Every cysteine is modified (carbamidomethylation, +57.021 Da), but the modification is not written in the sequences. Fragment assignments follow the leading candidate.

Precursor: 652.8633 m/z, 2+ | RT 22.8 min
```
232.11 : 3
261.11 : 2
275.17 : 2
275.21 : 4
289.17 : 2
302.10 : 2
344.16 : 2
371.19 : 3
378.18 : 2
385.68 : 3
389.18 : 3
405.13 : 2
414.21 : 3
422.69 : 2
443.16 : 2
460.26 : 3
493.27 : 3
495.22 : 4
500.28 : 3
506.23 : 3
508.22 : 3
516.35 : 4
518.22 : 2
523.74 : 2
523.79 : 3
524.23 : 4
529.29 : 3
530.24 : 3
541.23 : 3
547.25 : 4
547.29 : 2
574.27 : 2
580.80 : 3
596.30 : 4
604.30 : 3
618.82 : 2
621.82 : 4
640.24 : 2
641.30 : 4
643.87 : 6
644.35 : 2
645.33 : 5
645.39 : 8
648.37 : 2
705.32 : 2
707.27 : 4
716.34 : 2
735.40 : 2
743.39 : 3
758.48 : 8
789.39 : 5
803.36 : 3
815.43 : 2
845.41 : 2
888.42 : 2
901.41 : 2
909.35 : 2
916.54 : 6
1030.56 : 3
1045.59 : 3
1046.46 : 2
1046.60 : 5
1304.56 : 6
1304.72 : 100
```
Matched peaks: y2 275.21 | b3 389.18 | y4 516.35 | b5 547.25 | precursor-18^2 643.87 | precursor-17^2 644.35 | y5 645.39 | y6 758.48 | b7 789.39 | y8 916.54 | y9 1045.59 | precursor 1304.72
Shortlist:
* KMESALEQIKK	weak, 50%
* KMESALEQLKK	weak, 50%
Measured neutral mass: 1303.712 Da

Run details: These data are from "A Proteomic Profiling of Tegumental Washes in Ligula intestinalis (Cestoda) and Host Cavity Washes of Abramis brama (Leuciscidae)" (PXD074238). Sample conditions: extract: PBS wash with protease inhibitors. Enzymatic digestion was performed using trypsin. The peptides were measured on timsTOF Pro.